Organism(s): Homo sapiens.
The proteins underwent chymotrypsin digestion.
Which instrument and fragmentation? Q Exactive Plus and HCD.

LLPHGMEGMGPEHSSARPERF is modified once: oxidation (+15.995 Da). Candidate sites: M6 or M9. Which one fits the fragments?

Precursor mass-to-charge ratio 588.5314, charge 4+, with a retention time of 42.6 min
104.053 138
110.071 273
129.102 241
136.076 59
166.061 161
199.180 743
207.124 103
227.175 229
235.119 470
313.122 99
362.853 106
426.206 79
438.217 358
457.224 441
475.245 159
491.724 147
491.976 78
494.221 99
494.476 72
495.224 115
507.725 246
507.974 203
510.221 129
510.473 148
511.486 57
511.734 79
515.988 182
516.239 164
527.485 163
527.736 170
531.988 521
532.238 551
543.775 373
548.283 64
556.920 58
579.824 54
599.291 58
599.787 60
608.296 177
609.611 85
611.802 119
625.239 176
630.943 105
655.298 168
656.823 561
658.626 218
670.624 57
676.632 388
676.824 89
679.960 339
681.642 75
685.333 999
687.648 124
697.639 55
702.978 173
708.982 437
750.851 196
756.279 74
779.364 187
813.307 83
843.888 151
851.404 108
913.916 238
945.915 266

With the modification at M6, the peptide reads LLPHGM[Oxidation]EGMGPEHSSARPERF. Take y13 2+ at 750.851, y14 2+ at 779.364 and y15 2+ at 843.888: this evidence fits M6 and not M9.

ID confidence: 99%
Interpreted peaks:
548.283  y4
475.245  y8 2+
543.775  y9 2+
362.853  y9 3+
608.296  y10 2+
656.823  y11 2+
438.217  y11 3+
685.333  y12 2+
457.224  y12 3+
750.851  y13 2+
779.364  y14 2+
843.888  y15 2+
945.915  y17 2+
630.943  y17 3+
676.632  y18 3+
507.725  y18 4+
708.982  y19 3+
531.988  y19 4+
227.175  b2
851.404  b8
426.206  b8 2+
491.724  b9 2+
599.291  y10-H2O 2+
599.787  y10-NH3 2+
676.824  y12-NH3 2+
913.916  y17-CH4SO 2+
199.180  a2
207.124  internal PH-CO
235.119  internal PH
625.239  internal PHGM[Oxidation]EG
104.053  imm(M)
110.071  imm(H)
507.974  y18 4+ isotope
532.238  y19 4+ isotope